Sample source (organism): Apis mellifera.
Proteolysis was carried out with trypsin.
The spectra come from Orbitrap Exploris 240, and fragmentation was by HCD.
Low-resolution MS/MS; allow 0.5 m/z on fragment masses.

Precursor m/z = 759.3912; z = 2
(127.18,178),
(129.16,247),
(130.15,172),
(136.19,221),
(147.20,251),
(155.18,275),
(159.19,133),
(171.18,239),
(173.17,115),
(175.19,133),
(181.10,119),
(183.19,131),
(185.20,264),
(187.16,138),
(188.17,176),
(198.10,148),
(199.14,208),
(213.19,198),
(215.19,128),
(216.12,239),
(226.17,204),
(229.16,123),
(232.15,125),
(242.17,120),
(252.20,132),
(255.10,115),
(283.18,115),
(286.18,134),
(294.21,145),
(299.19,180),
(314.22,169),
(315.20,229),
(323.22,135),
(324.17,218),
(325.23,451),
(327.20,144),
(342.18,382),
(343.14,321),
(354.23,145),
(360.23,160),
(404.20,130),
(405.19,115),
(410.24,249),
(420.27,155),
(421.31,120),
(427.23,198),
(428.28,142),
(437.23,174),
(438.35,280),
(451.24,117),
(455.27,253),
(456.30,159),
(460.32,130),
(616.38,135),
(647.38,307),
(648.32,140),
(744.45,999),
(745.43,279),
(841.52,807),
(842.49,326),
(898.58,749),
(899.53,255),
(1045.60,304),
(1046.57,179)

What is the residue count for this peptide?
It has 14 residues.

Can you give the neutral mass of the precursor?
By the relation M = (m/z − 1.00728) × 2, M is 1516.768 Da.

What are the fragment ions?
y1 +K 147.20
y2 +F 294.21
y5 +PQQ 647.38
y6 +P 744.45
y7 +P 841.52
y8 +G 898.58
y9 +F 1045.60
b2 +QS 216.12
b4 +GS 360.23
y1-H2O 129.16
b2-H2O 198.10
b2-NH3 199.14
b3-H2O 255.10
b4-H2O 342.18
b5-H2O 455.27
a2 188.17
y5 13C 648.32
y6 13C 745.43
y7 13C 842.49
y8 13C 899.53
y9 13C 1046.57

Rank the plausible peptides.
QSGSIFGPPPQQFK (99%)

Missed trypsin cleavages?
Zero.

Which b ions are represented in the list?
b2 and b4.

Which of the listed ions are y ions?
y1, y2, y5, y6, y7, y8 and y9.

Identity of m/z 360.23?
m/z 360.23 = b4; the first 4 residues (QSGS), charge 1+.